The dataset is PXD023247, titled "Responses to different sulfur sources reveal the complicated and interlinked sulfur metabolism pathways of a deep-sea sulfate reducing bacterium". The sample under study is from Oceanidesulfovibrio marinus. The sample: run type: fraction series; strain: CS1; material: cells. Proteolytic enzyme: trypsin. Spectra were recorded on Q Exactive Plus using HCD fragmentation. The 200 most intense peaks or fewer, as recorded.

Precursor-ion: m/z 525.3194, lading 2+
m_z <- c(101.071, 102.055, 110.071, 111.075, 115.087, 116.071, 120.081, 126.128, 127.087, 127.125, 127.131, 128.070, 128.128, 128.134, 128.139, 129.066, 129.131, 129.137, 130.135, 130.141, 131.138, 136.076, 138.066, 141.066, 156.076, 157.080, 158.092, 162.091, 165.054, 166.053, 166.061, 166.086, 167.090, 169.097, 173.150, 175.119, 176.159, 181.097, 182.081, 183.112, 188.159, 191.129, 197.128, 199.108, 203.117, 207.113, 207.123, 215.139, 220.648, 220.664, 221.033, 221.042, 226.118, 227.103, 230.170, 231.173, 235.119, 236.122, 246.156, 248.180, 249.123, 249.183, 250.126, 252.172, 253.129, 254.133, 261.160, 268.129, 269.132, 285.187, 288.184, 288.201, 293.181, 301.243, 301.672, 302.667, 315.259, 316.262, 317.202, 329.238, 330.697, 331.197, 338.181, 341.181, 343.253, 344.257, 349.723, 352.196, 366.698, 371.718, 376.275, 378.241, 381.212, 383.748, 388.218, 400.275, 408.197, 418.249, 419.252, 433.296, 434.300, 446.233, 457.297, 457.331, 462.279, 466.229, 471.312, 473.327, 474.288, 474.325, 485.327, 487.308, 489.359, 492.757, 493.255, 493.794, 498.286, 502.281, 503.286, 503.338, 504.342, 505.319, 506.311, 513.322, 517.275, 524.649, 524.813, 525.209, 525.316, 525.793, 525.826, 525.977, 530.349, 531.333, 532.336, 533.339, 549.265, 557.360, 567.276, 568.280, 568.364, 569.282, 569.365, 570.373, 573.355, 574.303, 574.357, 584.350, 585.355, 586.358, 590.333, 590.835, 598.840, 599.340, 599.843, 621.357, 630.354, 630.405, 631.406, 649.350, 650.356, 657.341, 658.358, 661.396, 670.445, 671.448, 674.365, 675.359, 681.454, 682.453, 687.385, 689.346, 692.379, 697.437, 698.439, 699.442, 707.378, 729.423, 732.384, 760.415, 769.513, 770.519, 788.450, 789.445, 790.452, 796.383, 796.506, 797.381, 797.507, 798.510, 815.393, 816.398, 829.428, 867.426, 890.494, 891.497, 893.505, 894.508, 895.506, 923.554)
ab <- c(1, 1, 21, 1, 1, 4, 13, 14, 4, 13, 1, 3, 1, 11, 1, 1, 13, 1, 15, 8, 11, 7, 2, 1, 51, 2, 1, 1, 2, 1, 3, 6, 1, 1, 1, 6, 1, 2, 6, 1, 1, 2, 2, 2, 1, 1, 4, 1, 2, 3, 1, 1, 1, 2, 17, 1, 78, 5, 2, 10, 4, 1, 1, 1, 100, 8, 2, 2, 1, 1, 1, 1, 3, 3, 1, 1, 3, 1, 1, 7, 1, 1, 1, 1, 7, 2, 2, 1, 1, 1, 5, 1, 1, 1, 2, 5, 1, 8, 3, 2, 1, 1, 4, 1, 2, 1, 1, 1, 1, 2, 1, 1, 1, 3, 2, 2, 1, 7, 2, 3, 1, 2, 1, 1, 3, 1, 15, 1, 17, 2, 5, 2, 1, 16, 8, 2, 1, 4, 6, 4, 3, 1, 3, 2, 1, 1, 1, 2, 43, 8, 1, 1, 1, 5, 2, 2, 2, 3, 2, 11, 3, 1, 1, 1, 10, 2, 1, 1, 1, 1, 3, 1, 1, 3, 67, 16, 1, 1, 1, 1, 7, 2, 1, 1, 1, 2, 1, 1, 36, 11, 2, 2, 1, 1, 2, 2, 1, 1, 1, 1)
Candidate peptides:
1) [TMT6plex]-VAGQLVPH (0.99)
Mods: a TMT 6/10/11-plex tag on the N-terminus
Elemental formula: C45[13C]4H81N12[15N]O12
Monoisotopic mass: 1048.6232 Da
Matched intensity: 64%
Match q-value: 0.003
From protein: HIT family protein (DQK91_03775, A0A6P1ZLZ5)
Location: 93-100
Organism: Oceanidesulfovibrio marinus
Observed mass: 1048.624 Da
Termini: one end was not made by the enzyme
Assigned peaks: Q immonium = 101.07; H immonium = 110.07; H immonium+i = 111.08; reporter ion = 126.13; reporter ion = 127.13; reporter ion = 127.13; reporter ion = 128.13; reporter ion = 128.13; reporter ion = 128.14; int. AG = 129.07; reporter ion = 129.13; reporter ion = 129.14; reporter ion = 130.14; reporter ion = 130.14; reporter ion = 131.14; y1-H2O = 138.07; y1 = 156.08; y1+i = 157.08; int. VP = 197.13; intact tag = 230.17; intact tag+i = 231.17; y2-H2O = 235.12; y2-H2O+i = 236.12; y2 = 253.13; y2+i = 254.13; a1 = 301.24; b1 = 329.24; y3 = 352.20; b2 = 400.28; b3 = 457.30; precursor^2 = 525.32; a4 = 557.36; b4 = 585.36; b4+i = 586.36; a5 = 670.45; a5+i = 671.45; b5 = 698.44; b5+i = 699.44; a6 = 769.51; a6+i = 770.52; b6 = 797.51; b6+i = 798.51